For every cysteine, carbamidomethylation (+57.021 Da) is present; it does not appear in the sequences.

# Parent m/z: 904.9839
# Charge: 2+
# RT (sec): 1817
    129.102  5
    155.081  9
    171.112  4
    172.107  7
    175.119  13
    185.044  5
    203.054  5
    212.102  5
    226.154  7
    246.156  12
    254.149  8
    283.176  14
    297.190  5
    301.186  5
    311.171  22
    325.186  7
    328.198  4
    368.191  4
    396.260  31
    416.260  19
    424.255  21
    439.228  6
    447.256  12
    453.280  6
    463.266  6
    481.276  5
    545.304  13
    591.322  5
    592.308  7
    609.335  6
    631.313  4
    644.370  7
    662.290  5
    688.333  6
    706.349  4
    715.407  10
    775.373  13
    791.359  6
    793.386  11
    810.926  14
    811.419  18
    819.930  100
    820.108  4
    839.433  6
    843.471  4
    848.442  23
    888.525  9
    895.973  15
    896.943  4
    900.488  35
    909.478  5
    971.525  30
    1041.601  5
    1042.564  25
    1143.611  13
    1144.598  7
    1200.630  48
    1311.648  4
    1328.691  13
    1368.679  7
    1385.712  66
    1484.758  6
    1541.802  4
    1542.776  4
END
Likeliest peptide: IGPGVGQGTAAGQAVEGIAR
Estimated probability: 99%
Modified residues: none
Formula: C76H129N25O26
Calculated mass: 1807.9541 Da
Precursor error: -0.4 ppm
Bond coverage: 18 of 19
Assignments: 155.081 = internal GP, 171.112 = b2+, 175.119 = y1+, 212.102 = internal GPG, 246.156 = y2+, 254.149 = internal PGV, 297.190 = a4+, 311.171 = internal GPGV, 325.186 = b4+, 396.260 = a5+, 416.260 = y4+, 424.255 = b5+, 439.228 = internal PGVGQ, 453.280 = a6+, 463.266 = b6-H2O+, 481.276 = b6+, 545.304 = y5+, 591.322 = b7-H2O+, 592.308 = b7-NH3+, 609.335 = b7+, 644.370 = y6+, 715.407 = y7+, 810.926 = y18-H2O++, 811.419 = y18-NH3++, 819.930 = y18++, 839.433 = y19-H2O++, 843.471 = y8+, 848.442 = y19++, 895.973 = parent-H2O++, 900.488 = y9+, 909.478 = b11+, 971.525 = y10+, 1042.564 = y11+, 1143.611 = y12+, 1200.630 = y13+, 1328.691 = y14+, 1368.679 = y15-NH3+, 1385.712 = y15+, 1541.802 = y17+

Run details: The sample was prepared from Arabidopsis thaliana. Conditions of this sample: strain: Col-0; genotype: wild type; material: thylakoid grana fraction. Proteins were proteolysed with trypsin. Fragmentation was carried out by HCD, with Q Exactive as the instrument.